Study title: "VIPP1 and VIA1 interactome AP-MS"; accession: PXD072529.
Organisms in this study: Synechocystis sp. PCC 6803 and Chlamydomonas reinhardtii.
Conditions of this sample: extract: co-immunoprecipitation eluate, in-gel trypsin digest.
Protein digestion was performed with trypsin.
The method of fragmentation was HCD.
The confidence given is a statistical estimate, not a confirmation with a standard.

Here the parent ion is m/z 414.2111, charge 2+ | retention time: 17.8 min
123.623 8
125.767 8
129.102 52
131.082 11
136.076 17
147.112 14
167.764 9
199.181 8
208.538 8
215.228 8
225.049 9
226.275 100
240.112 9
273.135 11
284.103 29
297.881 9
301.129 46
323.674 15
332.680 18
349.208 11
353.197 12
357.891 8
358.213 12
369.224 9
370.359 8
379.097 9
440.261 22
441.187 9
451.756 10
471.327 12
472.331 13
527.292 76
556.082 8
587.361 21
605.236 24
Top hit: YHSAPPR
Estimated probability: 98%
Mods: none
Chemical formula: C37H54N12O10
Monoisotopic mass: 826.4086 Da
Precursor mass error: -1.1 ppm
Share of listed intensity explained: 34%
Bond coverage: 4 of 6
Peak annotations:
369.22	y3
440.26	y4
527.29	y5
332.68	y6++
301.13	b2
323.67	y6-H2O++
441.19	b4-H2O
273.14	a2
136.08	imm(Y)